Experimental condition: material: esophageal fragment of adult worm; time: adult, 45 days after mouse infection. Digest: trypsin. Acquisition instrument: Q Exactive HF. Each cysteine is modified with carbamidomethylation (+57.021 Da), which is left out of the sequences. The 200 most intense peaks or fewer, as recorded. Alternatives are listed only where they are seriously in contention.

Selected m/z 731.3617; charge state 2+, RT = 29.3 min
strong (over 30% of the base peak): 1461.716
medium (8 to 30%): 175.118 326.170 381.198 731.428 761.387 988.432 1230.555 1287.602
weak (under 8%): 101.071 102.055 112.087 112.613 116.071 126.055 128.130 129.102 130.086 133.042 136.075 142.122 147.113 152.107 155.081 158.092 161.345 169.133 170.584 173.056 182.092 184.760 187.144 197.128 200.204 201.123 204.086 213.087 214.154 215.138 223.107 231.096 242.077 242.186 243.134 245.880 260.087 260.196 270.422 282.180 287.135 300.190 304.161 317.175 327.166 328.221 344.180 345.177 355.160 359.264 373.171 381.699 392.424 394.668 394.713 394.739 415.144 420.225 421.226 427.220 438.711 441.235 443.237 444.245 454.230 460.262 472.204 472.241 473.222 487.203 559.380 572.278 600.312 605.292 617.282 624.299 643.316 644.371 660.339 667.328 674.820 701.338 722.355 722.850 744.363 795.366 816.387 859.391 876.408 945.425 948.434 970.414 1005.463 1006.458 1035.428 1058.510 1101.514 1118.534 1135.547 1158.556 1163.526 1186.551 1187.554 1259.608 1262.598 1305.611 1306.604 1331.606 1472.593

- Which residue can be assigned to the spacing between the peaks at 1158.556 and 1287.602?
  Peak-to-peak difference 129.046; matches glutamate (E), residue mass 129.043.

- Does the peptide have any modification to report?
  No, there is none to report.

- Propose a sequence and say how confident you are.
  - ITELEDTAERER	99%

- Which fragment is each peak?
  [(175.118, "y1"), (304.161, "y2"), (460.262, "y3"), (660.339, "y5"), (761.387, "y6"), (381.198, "y6^2"), (876.408, "y7"), (438.711, "y7^2"), (1005.463, "y8"), (1118.534, "y9"), (624.299, "y10^2"), (674.820, "y11^2"), (215.138, "b2"), (344.180, "b3"), (701.338, "b6"), (1158.556, "b10"), (1287.602, "b11"), (158.092, "y1-NH3"), (287.135, "y2-NH3"), (443.237, "y3-NH3"), (572.278, "y4-NH3"), (643.316, "y5-NH3"), (744.363, "y6-NH3"), (859.391, "y7-NH3"), (988.432, "y8-NH3"), (1101.514, "y9-NH3"), (1230.555, "y10-NH3"), (1331.606, "y11-NH3"), (197.128, "b2-H2O"), (326.170, "b3-H2O"), (187.144, "a2"), (1259.608, "a11"), (722.355, "parent-H2O^2"), (1461.716, "parent"), (213.087, "int TE-H2O"), (231.096, "int TE"), (243.134, "int EL"), (473.222, "int TELE"), (487.203, "int ELED"), (102.055, "immonium E"), (112.087, "immonium R-NH3"), (381.699, "y6^2 13C"), (722.850, "parent-H2O^2 13C"), (1006.458, "y8 13C")]